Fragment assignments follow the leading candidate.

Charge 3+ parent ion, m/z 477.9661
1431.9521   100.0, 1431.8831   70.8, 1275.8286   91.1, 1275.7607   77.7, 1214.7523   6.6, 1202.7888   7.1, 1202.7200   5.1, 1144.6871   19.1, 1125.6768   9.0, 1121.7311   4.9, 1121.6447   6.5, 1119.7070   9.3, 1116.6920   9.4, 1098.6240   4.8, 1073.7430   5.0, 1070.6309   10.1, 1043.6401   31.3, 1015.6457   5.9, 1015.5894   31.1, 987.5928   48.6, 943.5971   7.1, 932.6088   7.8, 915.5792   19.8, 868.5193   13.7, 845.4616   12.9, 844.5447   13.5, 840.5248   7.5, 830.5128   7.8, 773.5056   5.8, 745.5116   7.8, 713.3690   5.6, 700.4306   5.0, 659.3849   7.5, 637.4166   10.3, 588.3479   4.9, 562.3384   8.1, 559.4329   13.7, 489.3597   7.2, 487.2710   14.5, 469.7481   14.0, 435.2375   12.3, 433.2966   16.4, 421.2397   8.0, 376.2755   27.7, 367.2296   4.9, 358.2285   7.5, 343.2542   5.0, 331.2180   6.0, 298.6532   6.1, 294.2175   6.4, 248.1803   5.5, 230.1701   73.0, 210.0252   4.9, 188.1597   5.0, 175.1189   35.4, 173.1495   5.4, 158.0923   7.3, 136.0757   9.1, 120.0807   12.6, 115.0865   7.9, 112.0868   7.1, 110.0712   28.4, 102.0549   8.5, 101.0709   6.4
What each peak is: [(230.17, "cleaved tag"), (1431.88, "prec"), (175.12, "y1"), (1043.64, "b5"), (915.58, "b4"), (1144.69, "b6"), (559.43, "a1"), (844.54, "b3"), (845.46, "y7"), (1116.69, "a6"), (745.51, "a2"), (659.38, "y6"), (158.09, "y1-NH3"), (112.09, "immonium R-NH3"), (101.07, "immonium Q"), (294.22, "b1++"), (1015.65, "a5"), (773.51, "b2"), (588.35, "y5")]
Candidate sequences:
- [+229.1629]-K[+229.1629]WAAQTIR, probability 99%
Chemical formula: C60[13C]8H112N16[15N]2O15
Precursor mass error: +0.1 ppm
Bond coverage: 7 of 7
From protein: Unconventional myosin-Ic (MYO1C, O00159)
Protein positions: 781-788
Neutral mass: 1430.876 Da
Order not shown by the fragments: none

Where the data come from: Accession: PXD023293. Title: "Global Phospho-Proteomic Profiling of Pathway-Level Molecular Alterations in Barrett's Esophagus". The specimen is from Homo sapiens. The sample: material: esophageal biopsy; multiplexed: Barrett's esophagus, paired adjacent normal and non-Barrett's control biopsies. The protease used was trypsin. The spectra were recorded on Q Exactive HF-X. Charge deconvolution was applied to those fragments whose charge was readable.